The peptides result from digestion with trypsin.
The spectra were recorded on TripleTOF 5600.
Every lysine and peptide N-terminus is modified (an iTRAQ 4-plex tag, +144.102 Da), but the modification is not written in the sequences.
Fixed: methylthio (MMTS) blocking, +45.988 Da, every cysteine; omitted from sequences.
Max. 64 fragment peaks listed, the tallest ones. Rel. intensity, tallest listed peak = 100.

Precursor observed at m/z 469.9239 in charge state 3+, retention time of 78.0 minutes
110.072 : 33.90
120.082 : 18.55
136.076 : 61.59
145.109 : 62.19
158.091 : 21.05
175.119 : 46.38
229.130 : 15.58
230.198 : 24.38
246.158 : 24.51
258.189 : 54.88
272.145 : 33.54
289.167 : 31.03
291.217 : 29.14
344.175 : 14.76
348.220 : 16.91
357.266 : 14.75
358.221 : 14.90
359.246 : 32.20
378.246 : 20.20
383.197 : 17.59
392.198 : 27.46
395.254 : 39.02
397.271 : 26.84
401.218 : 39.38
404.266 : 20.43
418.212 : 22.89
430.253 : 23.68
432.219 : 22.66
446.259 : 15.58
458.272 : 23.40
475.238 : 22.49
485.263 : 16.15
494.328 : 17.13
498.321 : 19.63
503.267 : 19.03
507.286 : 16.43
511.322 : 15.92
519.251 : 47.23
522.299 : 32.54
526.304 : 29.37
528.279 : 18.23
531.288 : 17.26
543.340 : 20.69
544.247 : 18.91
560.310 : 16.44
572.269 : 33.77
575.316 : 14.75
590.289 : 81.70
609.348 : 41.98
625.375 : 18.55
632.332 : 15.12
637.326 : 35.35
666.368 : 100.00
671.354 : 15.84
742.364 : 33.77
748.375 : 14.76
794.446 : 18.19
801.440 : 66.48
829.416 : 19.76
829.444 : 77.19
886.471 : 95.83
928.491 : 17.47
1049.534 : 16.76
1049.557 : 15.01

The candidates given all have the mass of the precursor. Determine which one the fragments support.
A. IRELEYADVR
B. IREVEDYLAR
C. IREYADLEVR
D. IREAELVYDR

IREVEDYLAR, listed as B.

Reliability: 99%
Assignments:
m/z 136.076: imm Y
m/z 145.109: tag ion
m/z 158.091: y1-NH3
m/z 175.119: y1
m/z 229.130: y2-NH3
m/z 230.198: a1
m/z 246.158: y2
m/z 258.189: b1
m/z 359.246: y3
m/z 397.271: b2-NH3
m/z 522.299: y4
m/z 526.304: b3-NH3
m/z 543.340: b3
m/z 625.375: b4-NH3
m/z 637.326: y5
m/z 748.375: y6-H2O
m/z 886.471: b6
m/z 1049.534: b7